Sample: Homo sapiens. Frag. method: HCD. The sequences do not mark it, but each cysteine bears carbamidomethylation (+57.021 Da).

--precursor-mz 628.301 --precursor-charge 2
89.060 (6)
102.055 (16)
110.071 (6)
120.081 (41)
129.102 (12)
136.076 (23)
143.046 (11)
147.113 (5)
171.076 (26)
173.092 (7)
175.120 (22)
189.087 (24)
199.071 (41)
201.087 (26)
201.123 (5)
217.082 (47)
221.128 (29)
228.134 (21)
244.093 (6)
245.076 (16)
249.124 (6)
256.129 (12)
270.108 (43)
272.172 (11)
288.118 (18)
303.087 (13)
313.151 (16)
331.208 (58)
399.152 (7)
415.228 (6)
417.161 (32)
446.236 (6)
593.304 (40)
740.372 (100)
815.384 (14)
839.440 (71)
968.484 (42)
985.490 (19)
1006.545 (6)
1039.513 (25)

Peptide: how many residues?
Number of residues: 11.

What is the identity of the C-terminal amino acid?
Arginine, symbol R.

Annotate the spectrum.
740.372 → y6
839.440 → y7
331.208 → y3
217.082 → b2
270.108 → b3-H2O
968.484 → y8
120.081 → Imm-F
199.071 → b2-H2O
593.304 → y5
417.161 → b4
201.087 → AE internal
1039.513 → y9
189.087 → a2
175.120 → y1
288.118 → b3
102.055 → Imm-E
399.152 → b4-H2O
173.092 → TA internal
446.236 → y4

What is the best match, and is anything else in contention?
#1 N[Deamidated]TAEVFFDGVR [very strong]

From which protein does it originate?
Very long-chain specific acyl-CoA dehydrogenase, mitochondrial (ACADVL, P49748), residues 306 to 316.